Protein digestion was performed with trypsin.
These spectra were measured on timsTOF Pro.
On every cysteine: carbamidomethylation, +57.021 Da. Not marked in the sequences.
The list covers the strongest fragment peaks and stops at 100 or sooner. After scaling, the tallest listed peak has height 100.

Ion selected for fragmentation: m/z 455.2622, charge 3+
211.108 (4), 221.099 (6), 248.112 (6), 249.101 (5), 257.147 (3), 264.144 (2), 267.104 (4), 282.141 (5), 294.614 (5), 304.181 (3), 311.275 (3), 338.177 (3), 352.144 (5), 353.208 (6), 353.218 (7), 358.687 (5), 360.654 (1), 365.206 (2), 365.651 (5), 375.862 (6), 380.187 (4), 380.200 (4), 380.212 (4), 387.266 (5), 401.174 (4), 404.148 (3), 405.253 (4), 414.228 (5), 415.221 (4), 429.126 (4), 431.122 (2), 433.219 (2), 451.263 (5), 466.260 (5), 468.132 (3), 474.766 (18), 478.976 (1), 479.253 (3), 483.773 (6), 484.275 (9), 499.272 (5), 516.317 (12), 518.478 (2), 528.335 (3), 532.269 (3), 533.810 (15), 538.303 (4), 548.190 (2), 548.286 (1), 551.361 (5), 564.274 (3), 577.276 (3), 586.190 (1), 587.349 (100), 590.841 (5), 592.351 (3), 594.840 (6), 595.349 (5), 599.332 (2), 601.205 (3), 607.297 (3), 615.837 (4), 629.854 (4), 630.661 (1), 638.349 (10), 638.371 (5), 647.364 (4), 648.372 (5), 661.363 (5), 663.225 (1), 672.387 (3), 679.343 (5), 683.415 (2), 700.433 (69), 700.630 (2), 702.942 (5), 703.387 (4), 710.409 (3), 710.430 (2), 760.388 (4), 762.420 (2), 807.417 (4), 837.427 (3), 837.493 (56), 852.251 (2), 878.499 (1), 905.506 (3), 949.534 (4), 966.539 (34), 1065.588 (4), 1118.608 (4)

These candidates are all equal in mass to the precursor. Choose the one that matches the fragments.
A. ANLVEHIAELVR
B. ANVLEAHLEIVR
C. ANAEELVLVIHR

Candidate A.

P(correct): 99%
Matched peaks:
mz,ion
282.14,b3-NH3
380.21,b7-H2O++
387.27,y3
474.77,y8-H2O++
483.77,y8++
516.32,y4
587.35,y5
638.35,y11-NH3++
683.42,y6-NH3
700.43,y6
760.39,b7-NH3
837.49,y7
966.54,y8
1065.59,y9